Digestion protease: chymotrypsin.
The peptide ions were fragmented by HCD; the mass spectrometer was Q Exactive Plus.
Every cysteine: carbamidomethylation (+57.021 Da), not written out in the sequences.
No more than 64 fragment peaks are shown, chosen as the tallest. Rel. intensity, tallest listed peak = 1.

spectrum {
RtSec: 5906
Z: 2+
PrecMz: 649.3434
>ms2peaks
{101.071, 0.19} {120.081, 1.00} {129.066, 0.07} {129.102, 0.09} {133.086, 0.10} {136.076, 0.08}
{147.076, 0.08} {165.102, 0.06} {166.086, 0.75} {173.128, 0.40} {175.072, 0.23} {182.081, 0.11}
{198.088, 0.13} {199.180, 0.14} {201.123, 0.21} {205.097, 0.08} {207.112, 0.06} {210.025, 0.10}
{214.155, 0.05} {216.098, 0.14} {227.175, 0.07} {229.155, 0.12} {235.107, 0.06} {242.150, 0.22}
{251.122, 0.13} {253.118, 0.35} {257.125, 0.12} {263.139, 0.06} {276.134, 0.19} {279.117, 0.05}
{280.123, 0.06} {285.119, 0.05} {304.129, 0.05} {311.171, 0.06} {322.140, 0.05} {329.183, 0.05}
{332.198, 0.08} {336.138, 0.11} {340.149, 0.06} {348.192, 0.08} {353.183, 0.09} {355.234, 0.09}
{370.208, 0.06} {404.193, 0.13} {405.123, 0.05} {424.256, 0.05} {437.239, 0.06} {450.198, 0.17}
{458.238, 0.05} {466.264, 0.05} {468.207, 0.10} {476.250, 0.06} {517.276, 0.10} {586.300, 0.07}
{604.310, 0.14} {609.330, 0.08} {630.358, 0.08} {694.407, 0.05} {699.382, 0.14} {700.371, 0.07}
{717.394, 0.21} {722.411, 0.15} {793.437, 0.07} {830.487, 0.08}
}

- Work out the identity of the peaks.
  166.086  y1 +F
253.118  y2 +S
340.149  y3 +S
468.207  y4 +Q
201.123  b2 +SL
348.192  b3 +F
476.250  b4 +Q
604.310  b5 +Q
717.394  b6 +L
235.107  y2-H2O
322.140  y3-H2O
450.198  y4-H2O
458.238  b4-H2O
586.300  b5-H2O
699.382  b6-H2O
700.371  b6-NH3
173.128  a2
147.076  SS-CO internal
175.072  SS internal
198.088  QS-H2O internal
199.180  LI-CO internal
214.155  QL-CO internal
216.098  QS internal
227.175  LI internal
242.150  QL internal
257.125  QQ internal
276.134  FQ internal
311.171  IQS-H2O internal
329.183  IQS internal
355.234  QLI internal
370.208  QQL internal
404.193  FQQ internal
517.276  LFQQ internal
101.071  imm(Q)
120.081  imm(F)

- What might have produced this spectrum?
  SLFQQLIQSSF [very strong, 99%]

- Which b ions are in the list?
  b2, b3, b4, b5 and b6.